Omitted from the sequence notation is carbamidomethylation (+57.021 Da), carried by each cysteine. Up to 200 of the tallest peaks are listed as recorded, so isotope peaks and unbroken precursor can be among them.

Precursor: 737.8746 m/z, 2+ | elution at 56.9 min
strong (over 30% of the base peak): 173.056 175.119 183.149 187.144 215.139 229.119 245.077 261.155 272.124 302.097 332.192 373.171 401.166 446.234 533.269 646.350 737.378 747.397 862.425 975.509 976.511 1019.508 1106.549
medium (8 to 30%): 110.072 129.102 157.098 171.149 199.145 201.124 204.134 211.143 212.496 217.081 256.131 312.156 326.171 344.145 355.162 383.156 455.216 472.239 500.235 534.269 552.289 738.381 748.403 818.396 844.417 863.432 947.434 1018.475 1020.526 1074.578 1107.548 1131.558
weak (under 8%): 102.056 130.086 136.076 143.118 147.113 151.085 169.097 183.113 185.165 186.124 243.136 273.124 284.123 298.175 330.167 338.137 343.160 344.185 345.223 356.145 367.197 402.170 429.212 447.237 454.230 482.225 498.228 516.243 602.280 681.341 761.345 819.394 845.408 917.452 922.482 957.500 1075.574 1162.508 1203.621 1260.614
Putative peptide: TLELAEHEFMVR - confident
Chemical formula: C65H103N17O20S | Matched intensity: 14% | Bonds covered: 8 of 11 | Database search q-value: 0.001
What each peak is: 175.119: y1, 552.289: y4, 681.341: y5, 818.396: y6, 947.434: y7, 1018.475: y8, 1131.558: y9, 1260.614: y10, 215.139: b2, 344.185: b3, 326.171: b3-H2O, 187.144: a2, 102.056: immonium E, 110.072: immonium H, 819.394: y6 iso1

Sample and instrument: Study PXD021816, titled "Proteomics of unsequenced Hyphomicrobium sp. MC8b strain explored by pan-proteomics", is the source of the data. Derived from Hyphomicrobium sp. MC8b. Conditions of this sample: strain: MC8b; material: cells; medium: mineral minimal medium; time: exponential phase; genome: PRJEB40967. The enzyme used for digestion was trypsin. The instrument used was Q Exactive HF.